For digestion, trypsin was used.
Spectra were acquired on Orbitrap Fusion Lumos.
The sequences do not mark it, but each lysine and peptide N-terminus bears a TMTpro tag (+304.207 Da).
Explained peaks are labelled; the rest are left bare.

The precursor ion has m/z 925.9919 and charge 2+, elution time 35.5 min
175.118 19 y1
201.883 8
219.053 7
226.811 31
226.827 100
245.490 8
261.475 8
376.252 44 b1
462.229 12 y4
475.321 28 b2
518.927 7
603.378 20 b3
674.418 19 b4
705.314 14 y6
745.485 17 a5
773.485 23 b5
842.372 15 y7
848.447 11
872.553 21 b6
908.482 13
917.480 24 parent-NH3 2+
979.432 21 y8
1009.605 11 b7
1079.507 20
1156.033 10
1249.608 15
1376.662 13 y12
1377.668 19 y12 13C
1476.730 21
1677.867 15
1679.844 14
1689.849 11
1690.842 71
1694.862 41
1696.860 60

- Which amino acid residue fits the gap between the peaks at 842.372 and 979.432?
  A difference of 137.060 is observed; it matches histidine (H), residue mass 137.059.

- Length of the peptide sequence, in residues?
  14 residues long.

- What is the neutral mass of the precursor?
  From (m/z − 1.00728) × 2 we get 1849.969 Da.

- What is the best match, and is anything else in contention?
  {"AVQAVVHHNETADR": "99%"}

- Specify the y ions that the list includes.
  y1, y4, y6, y7, y8 and y12.